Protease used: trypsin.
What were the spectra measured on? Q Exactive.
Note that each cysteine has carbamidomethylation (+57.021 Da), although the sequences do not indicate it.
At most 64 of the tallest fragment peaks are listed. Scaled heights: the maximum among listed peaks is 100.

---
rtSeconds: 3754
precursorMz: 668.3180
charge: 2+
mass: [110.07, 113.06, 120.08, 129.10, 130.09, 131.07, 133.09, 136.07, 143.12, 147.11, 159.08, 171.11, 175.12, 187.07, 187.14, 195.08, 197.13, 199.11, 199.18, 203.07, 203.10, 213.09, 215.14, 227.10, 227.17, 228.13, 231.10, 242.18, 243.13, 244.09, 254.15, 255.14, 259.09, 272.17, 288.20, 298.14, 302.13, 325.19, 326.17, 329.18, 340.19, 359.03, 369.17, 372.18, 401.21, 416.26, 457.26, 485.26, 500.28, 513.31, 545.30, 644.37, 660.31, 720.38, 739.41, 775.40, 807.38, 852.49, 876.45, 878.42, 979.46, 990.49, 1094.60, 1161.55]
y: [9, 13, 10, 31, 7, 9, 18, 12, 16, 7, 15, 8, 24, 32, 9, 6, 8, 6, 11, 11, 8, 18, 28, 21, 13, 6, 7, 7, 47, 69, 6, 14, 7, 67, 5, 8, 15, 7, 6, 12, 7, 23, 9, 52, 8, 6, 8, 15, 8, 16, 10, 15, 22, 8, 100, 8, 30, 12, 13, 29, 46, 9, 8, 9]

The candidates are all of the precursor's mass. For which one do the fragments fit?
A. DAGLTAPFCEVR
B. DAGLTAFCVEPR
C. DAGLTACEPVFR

Pick B, DAGLTAFCVEPR. How many b and y ions does each candidate match? 6 for A, 10 for B and 6 for C.

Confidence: near certain
Assignments:
ion	m/z
y1	175.12
y2	272.17
y3	401.21
y4	500.28
y5	660.31
y6	807.38
y7	878.42
y8	979.46
b2	187.07
b3	244.09
y2-NH3	255.14
a2	159.08
int(VEP)	326.17
immonium F	120.08
Likely interfering peptide: IEELIPEAAVPR (2+), giving b2 243.13, b3 372.18, b4 485.26, y5 513.31, y7 739.41, y8 852.49